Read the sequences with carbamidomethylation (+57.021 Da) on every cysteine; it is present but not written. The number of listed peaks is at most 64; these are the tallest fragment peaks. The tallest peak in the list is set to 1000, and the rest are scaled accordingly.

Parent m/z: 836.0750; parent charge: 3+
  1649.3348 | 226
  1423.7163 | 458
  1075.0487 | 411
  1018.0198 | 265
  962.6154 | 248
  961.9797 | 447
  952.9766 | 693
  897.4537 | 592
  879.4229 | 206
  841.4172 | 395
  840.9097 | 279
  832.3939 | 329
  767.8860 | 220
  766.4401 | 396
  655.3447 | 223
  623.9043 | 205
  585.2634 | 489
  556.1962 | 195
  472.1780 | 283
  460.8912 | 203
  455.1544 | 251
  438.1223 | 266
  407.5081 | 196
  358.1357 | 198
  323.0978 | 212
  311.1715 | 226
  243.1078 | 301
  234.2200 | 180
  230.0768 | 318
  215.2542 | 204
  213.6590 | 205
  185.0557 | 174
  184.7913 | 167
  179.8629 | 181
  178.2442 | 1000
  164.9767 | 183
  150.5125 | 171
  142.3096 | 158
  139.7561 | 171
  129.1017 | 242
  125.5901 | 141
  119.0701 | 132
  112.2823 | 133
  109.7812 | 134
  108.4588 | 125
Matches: {"DNQNIQIEQDGQKNDYTLNKK": "90%"}
Mods: none
Formula: C104H168N32O40
Calculated monoisotopic mass: 2505.2096 Da
Precursor mass error: -2.5 ppm
Explained intensity: 49%
Bonds covered: 8 of 20
Peak identities:
| m/z | ion |
|---|---|
| 129.1017 | y(1)-18 |
| 230.0768 | b(2) |
| 243.1078 | internal NQ |
| 358.1357 | b(3) |
| 455.1544 | b(4)-17 |
| 472.1780 | b(4) |
| 585.2634 | b(5) |
| 766.4401 | y(6) |
| 767.8860 | y(13)-17(2+) |
| 832.3939 | y(14)-17(2+) |
| 840.9097 | y(14)(2+) |
| 841.4172 | y(14)(2+) isotope |
| 897.4537 | y(15)(2+) |
| 952.9766 | y(16)-17(2+) |
| 1018.0198 | y(17)(2+) |
| 1075.0487 | y(18)(2+) |
| 1423.7163 | y(12) |

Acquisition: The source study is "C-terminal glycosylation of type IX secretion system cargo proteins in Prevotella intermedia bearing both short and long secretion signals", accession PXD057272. Organism: Prevotella intermedia ATCC 25611 = DSM 20706. Sample conditions: strain: ATCC 25611; medium: brain-heart infusion and tryptic soy broth with hemin, vitamin K and cysteine; time: 24 h growth. The digestion used trypsin. How were the spectra acquired? On Orbitrap Fusion Lumos, using HCD.